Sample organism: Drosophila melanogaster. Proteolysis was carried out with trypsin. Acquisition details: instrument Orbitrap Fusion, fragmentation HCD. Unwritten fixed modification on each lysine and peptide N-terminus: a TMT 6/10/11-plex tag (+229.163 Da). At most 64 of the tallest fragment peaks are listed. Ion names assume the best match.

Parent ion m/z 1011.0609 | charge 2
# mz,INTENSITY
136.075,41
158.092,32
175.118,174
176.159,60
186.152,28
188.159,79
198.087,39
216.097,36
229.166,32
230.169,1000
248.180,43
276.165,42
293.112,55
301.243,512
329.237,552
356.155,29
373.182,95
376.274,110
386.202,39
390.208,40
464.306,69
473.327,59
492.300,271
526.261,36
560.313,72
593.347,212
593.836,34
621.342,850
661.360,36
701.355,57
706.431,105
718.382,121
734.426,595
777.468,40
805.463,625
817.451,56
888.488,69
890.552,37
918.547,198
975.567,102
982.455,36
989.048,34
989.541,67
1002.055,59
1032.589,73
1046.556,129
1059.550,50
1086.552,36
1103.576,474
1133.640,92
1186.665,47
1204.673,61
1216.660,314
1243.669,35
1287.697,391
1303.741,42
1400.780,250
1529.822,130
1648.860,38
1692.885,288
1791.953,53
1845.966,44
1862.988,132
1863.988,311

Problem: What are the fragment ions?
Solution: 175.118 -> y1+ +R, 276.165 -> y2+ +T, 390.208 -> y3+ +N, 560.313 -> y5+ +GL, 661.360 -> y6+ +T, 718.382 -> y7+ +G, 817.451 -> y8+ +V, 888.488 -> y9+ +A, 989.541 -> y10+ +T, 1046.556 -> y11+ +G, 1103.576 -> y12+ +G, 1216.660 -> y13+ +L, 1287.697 -> y14+ +A, 1400.780 -> y15+ +L, 1529.822 -> y16+ +E, 1692.885 -> y17+ +Y, 329.237 -> b1+ +V, 492.300 -> b2+ +Y, 621.342 -> b3+ +E, 734.426 -> b4+ +L, 805.463 -> b5+ +A, 918.547 -> b6+ +L, 975.567 -> b7+ +G, 1032.589 -> b8+ +G, 1133.640 -> b9+ +T, 1204.673 -> b10+ +A, 1303.741 -> b11+ +V, 158.092 -> y1-NH3+, 373.182 -> y3-NH3+, 701.355 -> y7-NH3+, 1086.552 -> y12-NH3+, 1186.665 -> b10-H2O+, 301.243 -> a1+, 464.306 -> a2+, 593.347 -> a3+, 706.431 -> a4+, 777.468 -> a5+, 890.552 -> a6+, 1002.055 -> parent-H2O++, 198.087 -> int(NT-H2O), 216.097 -> int(NT), 293.112 -> int(YE), 386.202 -> int(TGLN), 136.075 -> Y immonium, 230.169 -> cleaved tag

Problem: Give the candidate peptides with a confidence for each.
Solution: VYELALGGTAVGTGLNTR, probability 0.99

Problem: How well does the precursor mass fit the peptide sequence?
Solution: The error is -4.1 ppm relative to the theoretical m/z of 1011.0651.

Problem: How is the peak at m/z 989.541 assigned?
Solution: That peak, m/z 989.541, is y10+: the last 10 residues (TAVGTGLNTR), charge 1+.

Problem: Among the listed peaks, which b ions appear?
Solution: b1, b2, b3, b4, b5, b6, b7, b8, b9, b10 and b11.

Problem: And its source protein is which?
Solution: fumarate hydratase (Fum2, Q9W3X5), residues 263 to 280; number of other genes with the same peptide: 2.